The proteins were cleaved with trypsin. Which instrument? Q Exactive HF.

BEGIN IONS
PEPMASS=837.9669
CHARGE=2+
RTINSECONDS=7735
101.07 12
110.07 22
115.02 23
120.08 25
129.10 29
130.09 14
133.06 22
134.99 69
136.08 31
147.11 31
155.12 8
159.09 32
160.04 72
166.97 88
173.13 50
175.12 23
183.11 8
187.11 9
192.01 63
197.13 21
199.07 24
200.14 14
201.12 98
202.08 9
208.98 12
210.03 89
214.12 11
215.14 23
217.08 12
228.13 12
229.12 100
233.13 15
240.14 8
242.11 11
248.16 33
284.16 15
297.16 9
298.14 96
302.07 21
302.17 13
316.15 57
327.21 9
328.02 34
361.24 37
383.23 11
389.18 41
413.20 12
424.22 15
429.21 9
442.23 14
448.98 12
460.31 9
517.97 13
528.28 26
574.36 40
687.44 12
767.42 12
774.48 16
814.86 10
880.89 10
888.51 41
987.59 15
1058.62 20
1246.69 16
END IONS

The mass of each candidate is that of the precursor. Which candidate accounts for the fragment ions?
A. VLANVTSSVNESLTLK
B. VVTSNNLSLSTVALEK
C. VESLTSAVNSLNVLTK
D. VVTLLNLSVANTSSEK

C, namely VESLTSAVNSLNVLTK. In terms of matched b and y ions, the counts are 2 for A, 1 for B, 13 for C and 1 for D.

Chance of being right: 0.99
Identified fragments: 129.10 [y1-H2O+], 130.09 [y1-NH3+], 147.11 [y1+], 201.12 [a2+], 229.12 [b2+], 248.16 [y2+], 284.16 [SLT-H2O internal], 298.14 [b3-H2O+], 302.17 [SLT internal], 316.15 [b3+], 327.21 [LNV internal], 361.24 [y3+], 460.31 [y4+], 574.36 [y5+], 687.44 [y6+], 774.48 [y7+], 888.51 [y8+], 987.59 [y9+], 1058.62 [y10+], 1246.69 [y12+]